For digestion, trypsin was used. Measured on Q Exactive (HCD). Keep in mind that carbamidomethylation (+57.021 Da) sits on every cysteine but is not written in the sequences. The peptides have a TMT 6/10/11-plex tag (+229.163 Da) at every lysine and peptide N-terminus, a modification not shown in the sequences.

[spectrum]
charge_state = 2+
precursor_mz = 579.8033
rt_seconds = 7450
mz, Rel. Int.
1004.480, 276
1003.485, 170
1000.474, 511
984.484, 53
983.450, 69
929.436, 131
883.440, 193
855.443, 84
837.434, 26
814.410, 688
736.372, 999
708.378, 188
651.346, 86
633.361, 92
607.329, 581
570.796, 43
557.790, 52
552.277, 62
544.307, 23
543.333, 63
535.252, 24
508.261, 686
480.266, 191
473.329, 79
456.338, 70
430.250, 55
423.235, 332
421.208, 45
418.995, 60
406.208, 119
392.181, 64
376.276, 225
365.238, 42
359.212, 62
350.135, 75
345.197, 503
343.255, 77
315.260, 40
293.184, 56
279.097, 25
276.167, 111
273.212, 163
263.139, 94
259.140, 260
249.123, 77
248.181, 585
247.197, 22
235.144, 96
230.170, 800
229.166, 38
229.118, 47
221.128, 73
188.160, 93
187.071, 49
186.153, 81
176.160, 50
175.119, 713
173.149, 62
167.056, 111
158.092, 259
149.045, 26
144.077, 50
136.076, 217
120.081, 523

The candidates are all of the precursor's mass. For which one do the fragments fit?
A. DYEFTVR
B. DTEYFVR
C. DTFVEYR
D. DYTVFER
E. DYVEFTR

E, i.e. DYVEFTR.

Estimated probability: 0.99
Fragment assignments: {"120.081": "F immonium", "136.076": "Y immonium", "158.092": "y1-NH3", "175.119": "y1", "221.128": "int FT-CO", "229.118": "int VE", "230.170": "whole tag", "235.144": "int YV-CO", "249.123": "int FT", "259.140": "y2-NH3", "263.139": "int YV", "276.167": "y2", "345.197": "b1", "392.181": "int YVE", "406.208": "y3-NH3", "423.235": "y3", "480.266": "a2", "508.261": "b2", "535.252": "y4-NH3", "552.277": "y4", "570.796": "precursor-H2O(2+)", "607.329": "b3", "651.346": "y5", "708.378": "a4", "736.372": "b4", "814.410": "y6", "855.443": "a5", "883.440": "b5", "984.484": "b6"}